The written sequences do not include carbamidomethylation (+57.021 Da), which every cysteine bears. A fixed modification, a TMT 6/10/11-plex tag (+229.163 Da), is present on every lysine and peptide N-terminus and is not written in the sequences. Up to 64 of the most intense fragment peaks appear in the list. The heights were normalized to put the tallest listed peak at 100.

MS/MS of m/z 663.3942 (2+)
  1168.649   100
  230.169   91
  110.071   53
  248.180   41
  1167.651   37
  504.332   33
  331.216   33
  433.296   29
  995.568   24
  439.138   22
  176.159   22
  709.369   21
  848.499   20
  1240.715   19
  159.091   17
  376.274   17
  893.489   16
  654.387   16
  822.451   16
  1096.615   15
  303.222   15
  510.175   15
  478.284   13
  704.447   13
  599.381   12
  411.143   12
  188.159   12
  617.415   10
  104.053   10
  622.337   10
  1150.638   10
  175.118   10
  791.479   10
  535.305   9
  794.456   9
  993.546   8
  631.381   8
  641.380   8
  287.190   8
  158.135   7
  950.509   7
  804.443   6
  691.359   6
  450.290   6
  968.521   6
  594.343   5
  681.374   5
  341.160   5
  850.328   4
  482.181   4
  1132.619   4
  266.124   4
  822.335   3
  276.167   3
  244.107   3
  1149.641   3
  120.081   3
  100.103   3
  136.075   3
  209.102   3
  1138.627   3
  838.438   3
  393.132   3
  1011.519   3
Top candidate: TFGSSIAGK
Match probability: 0.99
Formula: C54[13C]8H102N12[15N]2O17; Calculated mass: 1324.7756 Da; Precursor error: -1.4 ppm; Share of listed intensity explained: 47%; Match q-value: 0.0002
Assigned peaks:
- 120.081: immonium F
- 230.169: cleaved tag
- 303.222: a(1)
- 331.216: b(1)
- 376.274: y(1)
- 433.296: y(2)
- 450.290: a(2)
- 478.284: b(2)
- 504.332: y(3)
- 535.305: b(3)
- 594.343: a(4)
- 617.415: y(4)
- 622.337: b(4)
- 654.387: precursor-H2O²⁺
- 681.374: a(5)
- 691.359: b(5)-H2O
- 704.447: y(5)
- 709.369: b(5)
- 791.479: y(6)
- 794.456: a(6)
- 804.443: b(6)-H2O
- 822.451: b(6)
- 848.499: y(7)
- 893.489: b(7)
- 950.509: b(8)
- 995.568: y(8)

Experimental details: This one is from Nematostella vectensis. The sample: material: decellularized mesoglea (extracellular matrix). enzyme=trypsin. Note that the instrument was Q Exactive.